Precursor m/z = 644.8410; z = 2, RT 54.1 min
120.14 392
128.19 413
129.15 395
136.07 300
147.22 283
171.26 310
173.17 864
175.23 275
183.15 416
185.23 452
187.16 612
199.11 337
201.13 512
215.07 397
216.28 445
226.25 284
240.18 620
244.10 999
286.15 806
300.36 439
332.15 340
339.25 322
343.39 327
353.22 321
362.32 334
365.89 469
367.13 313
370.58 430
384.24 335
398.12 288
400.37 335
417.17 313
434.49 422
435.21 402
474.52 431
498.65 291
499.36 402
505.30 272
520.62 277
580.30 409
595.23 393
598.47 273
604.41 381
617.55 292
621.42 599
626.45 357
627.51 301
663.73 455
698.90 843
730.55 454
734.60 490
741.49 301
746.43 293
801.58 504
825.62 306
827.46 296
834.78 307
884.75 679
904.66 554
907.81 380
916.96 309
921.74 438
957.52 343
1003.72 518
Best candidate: GEVVGLIGESGSGK [0.90]
Chemical formula: C54H93N15O21 | Mass error: +0.3 ppm | Bond coverage: 7 of 13 | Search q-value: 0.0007 | Species: Deinococcus radiodurans | Precursor neutral mass: 1287.667 Da
Fragment ions: 147.22 y1 | 187.16 b2 | 286.15 b3 | 435.21 y5 | 621.42 y7 | 734.60 y8 | 904.66 y10 | 1003.72 y11

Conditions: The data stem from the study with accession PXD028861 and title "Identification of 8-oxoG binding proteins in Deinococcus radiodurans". The sample material stems from Deinococcus radiodurans R1 = ATCC 13939 = DSM 20539. Recorded for this sample: strain: R1 (ATCC 13939); material: whole-cell lysate; genotype: wild type; treatment: 8-oxoG-modified RNA bait; medium: TGY; time: harvested at OD600 0.8; extract: RNA affinity pull-down eluate. The proteins were cleaved with trypsin. MS2 fragmentation method: HCD. Fragment masses are of low resolution, good to about 0.5 m/z.